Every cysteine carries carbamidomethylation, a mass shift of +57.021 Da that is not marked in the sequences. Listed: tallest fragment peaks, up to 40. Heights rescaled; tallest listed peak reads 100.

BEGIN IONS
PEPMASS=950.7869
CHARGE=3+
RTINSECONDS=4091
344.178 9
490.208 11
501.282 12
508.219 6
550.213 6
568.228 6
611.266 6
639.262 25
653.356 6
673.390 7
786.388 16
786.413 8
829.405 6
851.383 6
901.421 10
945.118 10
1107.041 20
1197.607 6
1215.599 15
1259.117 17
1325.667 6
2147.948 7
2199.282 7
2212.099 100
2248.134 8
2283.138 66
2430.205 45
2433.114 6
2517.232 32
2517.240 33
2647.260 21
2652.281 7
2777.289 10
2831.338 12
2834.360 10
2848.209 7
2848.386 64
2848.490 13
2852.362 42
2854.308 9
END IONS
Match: MAMSFAPFCLIQELHIEDENVVEK
Est. probability: 0.60
Measured neutral mass: 2849.339 Da
Identified fragments: 2212.099 = y18; 2283.138 = y19; 2430.205 = y20; 1215.599 = y20(2+); 2517.232 = y21; 1259.117 = y21(2+); 568.228 = b5; 639.262 = b6; 550.213 = b5-H2O; 611.266 = a6; 945.118 = prec-NH3(3+)

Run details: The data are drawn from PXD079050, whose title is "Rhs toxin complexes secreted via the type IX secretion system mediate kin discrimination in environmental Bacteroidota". Material from Chryseobacterium nematophagum was analysed. Sample details: material: culture supernatant (secreted proteins); genotype: wild type; time: overnight culture; extract: TCA precipitation. Proteins were subjected to digestion with trypsin. Note that the instrument was timsTOF HT.